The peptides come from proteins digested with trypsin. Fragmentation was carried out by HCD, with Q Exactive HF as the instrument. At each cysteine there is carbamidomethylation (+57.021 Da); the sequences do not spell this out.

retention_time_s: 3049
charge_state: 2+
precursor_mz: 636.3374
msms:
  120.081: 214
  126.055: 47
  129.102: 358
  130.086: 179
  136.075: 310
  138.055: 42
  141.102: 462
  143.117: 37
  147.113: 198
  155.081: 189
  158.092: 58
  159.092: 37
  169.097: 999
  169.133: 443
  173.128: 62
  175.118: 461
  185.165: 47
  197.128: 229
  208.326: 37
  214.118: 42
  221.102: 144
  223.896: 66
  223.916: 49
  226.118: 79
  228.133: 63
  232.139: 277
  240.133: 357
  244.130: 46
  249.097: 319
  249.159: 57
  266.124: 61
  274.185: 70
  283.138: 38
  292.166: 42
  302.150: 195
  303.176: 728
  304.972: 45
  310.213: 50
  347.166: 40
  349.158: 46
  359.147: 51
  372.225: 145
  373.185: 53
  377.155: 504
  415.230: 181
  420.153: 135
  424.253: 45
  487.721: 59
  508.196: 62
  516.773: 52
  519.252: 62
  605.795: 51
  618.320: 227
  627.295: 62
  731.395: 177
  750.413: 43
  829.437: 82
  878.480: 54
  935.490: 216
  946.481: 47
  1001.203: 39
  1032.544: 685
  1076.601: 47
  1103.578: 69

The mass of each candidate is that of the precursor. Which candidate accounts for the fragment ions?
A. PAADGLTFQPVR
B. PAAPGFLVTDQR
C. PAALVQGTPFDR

The peptide is PAAPGFLVTDQR (B). Matching the b and y ions to the spectrum gives 7 for A, 11 for B and 6 for C.

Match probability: 99%
Annotated peaks:
m/z 120.081: imm(F)
m/z 141.102: a2
m/z 155.081: internal PG
m/z 158.092: y1-NH3
m/z 169.097: b2
m/z 175.118: y1
m/z 226.118: internal APG
m/z 240.133: b3
m/z 302.150: internal PGF
m/z 303.176: y2
m/z 373.185: internal APGF
m/z 415.230: internal PGFL
m/z 516.773: y9^2+
m/z 519.252: y4
m/z 618.320: y5
m/z 731.395: y6
m/z 935.490: y8
m/z 1032.544: y9
m/z 1103.578: y10